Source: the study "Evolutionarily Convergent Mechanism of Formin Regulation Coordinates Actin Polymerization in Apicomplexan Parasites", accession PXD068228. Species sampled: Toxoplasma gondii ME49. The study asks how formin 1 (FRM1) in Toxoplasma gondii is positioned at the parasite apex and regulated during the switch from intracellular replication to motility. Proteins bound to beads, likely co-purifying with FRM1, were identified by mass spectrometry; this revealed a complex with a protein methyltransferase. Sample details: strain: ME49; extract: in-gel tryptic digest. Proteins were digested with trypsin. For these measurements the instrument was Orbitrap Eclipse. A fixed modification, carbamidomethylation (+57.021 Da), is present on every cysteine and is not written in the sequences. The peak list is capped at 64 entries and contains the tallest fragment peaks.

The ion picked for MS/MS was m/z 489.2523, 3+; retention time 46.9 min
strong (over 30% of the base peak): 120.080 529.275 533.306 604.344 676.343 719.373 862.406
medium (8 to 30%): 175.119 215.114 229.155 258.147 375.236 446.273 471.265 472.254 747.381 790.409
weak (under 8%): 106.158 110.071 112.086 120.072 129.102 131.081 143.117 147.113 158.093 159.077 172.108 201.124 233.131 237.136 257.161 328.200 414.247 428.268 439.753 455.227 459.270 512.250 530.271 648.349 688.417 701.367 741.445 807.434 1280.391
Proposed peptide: RGSLDFADASATVR 99%
Precursor mass error: +2.0 ppm
Intensity explained: 78%
Backbone bonds with an ion: 9 of 13
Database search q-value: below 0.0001
Species: Toxoplasma gondii
Precursor neutral mass: 1464.735 Da
Order not fixed by the main ion series: R1-L4, T12-V13
Assigned peaks:
112.086  Imm-R-NH3
120.080  Imm-F
131.081  internal AS-CO
158.093  y1-NH3
159.077  internal AS
175.119  y1
201.124  internal SL
257.161  y2-NH3
258.147  internal GSL
375.236  y3
414.247  b4
446.273  y4
512.250  b5-NH3
529.275  b5
533.306  y5
604.344  y6
648.349  a6
676.343  b6
701.367  y7-H2O
719.373  y7
747.381  b7
790.409  y8
862.406  b8